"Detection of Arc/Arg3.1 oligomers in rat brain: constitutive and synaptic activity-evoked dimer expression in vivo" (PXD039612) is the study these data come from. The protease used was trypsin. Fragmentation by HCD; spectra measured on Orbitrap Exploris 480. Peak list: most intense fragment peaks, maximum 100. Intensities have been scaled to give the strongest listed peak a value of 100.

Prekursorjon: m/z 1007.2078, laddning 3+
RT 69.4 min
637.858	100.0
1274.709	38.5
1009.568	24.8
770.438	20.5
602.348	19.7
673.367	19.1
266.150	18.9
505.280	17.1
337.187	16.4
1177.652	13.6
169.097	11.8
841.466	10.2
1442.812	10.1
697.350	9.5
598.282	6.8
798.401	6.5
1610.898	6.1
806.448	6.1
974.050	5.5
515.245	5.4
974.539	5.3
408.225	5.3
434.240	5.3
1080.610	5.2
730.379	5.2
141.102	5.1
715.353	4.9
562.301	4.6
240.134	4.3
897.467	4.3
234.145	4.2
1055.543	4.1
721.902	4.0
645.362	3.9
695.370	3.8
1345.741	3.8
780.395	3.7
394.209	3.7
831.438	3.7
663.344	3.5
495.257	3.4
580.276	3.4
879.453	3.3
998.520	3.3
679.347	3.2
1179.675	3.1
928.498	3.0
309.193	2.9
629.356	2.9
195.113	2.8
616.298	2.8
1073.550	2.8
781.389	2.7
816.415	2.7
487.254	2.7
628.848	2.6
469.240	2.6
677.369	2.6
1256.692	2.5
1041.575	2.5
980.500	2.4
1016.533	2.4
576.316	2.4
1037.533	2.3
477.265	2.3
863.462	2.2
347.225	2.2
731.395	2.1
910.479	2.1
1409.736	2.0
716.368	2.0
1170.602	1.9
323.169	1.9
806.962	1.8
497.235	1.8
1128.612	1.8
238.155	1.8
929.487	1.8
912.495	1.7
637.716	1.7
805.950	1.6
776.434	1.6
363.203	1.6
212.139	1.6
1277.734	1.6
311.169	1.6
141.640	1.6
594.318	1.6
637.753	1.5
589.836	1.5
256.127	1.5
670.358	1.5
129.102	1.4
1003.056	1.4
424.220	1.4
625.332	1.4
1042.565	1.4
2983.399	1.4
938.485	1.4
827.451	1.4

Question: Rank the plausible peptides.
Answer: {"EAASGVTVTVTGPPAAPAPAPPAPAAPAPGTLSK": 0.99}

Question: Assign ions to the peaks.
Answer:
637.858 y_14++
1274.709 y_14
1009.568 y_11
770.438 y_8
602.348 y_6
673.367 y_15++
266.150 PPA internal
505.280 y_11++
337.187 PPAA internal
1177.652 y_13
169.097 PA internal
841.466 y_9
1442.812 y_16
697.350 b_8-H2O
598.282 b_7-H2O
798.401 b_9-H2O
1610.898 y_18
974.050 y_22++
515.245 b_6
408.225 PAAPA internal
434.240 PPAAP internal
1080.610 y_12
141.102 PA-CO internal
715.353 b_8
240.134 PAA internal
897.467 b_10-H2O
234.145 y_2
1055.543 b_12-H2O
721.902 y_16++
1345.741 y_15
998.520 b_11-H2O
629.356 y_14-NH3++
195.113 PP internal
616.298 b_7
1073.550 b_12
816.415 b_9
487.254 a_6
628.848 y_14-H2O++
1256.692 y_14-H2O
1016.533 b_11
347.225 y_3
1409.736 b_16
1170.602 b_13
323.169 GPPA internal
497.235 b_6-H2O
805.950 y_18++
363.203 PAPP internal
311.169 AAPA internal
256.127 TGP internal
129.102 y_1-H2O
424.220 PAPGT internal

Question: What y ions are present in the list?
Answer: y2, y3, y6, y8, y9, y11, y12, y13, y14, y15, y16, y18 and y22.

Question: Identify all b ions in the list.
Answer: b6, b7, b8, b9, b11, b12, b13 and b16.

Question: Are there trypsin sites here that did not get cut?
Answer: No, none.

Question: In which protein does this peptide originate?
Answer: Voltage-dependent calcium channel gamma-8 subunit (Cacng8, Q8VHW5), residues 371 to 404.